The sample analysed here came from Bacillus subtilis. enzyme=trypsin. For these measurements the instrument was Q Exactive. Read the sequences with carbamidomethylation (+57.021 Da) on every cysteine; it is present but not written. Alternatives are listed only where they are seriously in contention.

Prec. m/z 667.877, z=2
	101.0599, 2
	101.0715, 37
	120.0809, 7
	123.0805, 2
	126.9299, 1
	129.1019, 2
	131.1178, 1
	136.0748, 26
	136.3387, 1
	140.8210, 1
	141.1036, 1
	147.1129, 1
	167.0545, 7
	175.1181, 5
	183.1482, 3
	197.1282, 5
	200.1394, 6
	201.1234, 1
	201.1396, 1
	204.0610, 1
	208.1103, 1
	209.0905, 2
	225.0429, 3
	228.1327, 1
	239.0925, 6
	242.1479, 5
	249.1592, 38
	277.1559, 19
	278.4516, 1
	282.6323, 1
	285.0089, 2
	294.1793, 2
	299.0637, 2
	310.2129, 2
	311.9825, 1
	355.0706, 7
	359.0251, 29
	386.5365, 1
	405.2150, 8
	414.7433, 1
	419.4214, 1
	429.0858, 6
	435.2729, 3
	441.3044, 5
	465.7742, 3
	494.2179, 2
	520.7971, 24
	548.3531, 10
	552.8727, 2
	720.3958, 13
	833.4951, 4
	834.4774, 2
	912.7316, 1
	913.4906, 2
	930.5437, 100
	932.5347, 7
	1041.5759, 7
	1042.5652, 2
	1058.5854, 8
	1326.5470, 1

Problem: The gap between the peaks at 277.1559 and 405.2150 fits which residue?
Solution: Gap 128.0591: glutamine (Q), residue mass 128.0586.

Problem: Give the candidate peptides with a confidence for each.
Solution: YLQPIGDLFLR (confident, 99%)

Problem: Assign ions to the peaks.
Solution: 101.07 = immonium Q; 120.08 = immonium F; 136.07 = immonium Y; 175.12 = y1; 249.16 = a2; 277.16 = b2; 405.22 = b3; 435.27 = y3; 465.77 = y8++; 520.80 = y9-H2O++; 548.35 = y4; 720.40 = y6; 833.50 = y7; 930.54 = y8; 1041.58 = y9-NH3; 1058.59 = y9